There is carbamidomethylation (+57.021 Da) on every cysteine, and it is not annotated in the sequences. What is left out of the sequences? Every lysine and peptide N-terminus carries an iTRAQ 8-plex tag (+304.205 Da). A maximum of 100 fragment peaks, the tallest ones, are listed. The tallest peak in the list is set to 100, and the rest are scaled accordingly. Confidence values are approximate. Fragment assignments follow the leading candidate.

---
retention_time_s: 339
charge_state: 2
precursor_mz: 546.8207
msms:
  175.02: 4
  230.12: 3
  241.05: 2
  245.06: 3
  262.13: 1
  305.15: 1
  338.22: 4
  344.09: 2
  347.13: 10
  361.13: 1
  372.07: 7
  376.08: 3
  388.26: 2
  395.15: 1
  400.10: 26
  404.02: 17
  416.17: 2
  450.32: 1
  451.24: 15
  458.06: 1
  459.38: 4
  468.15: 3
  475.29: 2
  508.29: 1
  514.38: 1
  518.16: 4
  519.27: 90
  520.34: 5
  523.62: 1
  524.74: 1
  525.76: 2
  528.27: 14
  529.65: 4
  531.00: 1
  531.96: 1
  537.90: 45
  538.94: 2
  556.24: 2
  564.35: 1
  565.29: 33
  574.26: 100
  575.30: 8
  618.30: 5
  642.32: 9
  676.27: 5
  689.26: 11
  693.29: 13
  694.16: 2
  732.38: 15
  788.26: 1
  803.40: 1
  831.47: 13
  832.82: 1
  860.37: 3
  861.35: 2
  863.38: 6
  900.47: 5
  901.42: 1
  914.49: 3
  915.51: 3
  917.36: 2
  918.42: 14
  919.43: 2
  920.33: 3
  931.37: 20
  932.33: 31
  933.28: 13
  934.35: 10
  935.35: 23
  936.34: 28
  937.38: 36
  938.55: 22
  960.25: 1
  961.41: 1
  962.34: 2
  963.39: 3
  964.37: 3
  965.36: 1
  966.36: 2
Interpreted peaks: 175.02: y1; 574.26: y5; 689.26: y6; 519.27: b2; 618.30: b3; 732.38: b4; 831.47: b5; 918.42: b6; 245.06: y2-NH3; 344.09: y3-NH3; 556.24: y5-H2O; 900.47: b6-H2O; 537.90: precursor-H2O^2; 520.34: b2 isotope; 575.30: y5 isotope; 919.43: b6 isotope
Rank 1: VDVNVSR (prob. 0.99)
Elemental formula: C39[13C]7H81N14[15N]O15
Calculated mass: 1091.6242 Da
Error: +2.4 ppm
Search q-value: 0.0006
Order not shown by the fragments: none

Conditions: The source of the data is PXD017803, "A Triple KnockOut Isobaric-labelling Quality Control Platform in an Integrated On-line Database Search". Taxonomy: Saccharomyces cerevisiae. Digestion was done with trypsin. Fragmentation method: CID. Fragment m/z values are accurate only to about 0.5.